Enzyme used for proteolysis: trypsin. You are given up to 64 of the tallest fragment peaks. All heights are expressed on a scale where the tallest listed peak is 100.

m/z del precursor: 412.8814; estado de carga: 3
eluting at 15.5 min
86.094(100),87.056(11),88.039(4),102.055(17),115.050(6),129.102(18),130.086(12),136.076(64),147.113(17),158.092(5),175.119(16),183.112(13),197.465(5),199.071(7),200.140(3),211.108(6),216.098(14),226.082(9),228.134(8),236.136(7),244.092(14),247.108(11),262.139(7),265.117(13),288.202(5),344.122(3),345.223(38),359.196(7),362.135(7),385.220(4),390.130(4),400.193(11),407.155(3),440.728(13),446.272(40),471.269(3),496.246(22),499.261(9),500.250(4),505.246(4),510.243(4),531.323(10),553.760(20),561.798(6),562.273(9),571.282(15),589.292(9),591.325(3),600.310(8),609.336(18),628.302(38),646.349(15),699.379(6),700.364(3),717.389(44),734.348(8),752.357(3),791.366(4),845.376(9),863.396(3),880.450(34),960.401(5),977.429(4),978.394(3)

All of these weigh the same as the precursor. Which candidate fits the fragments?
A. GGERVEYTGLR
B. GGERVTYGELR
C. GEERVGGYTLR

Answer: A

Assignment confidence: almost certain
Interpreted peaks: 86.094 is L/I immonium, 87.056 is a2, 102.055 is E immonium, 115.050 is b2, 136.076 is Y immonium, 158.092 is y1-NH3, 175.119 is y1, 216.098 is a3, 226.082 is b3-H2O, 244.092 is b3, 247.108 is internal-YT-H2O, 265.117 is internal-YT, 288.202 is y2, 345.223 is y3, 385.220 is internal-ERV, 400.193 is b4, 446.272 is y4, 471.269 is a5, 499.261 is b5, 561.798 is y9++, 591.325 is y5-H2O, 600.310 is a6, 609.336 is y5, 628.302 is b6, 791.366 is b7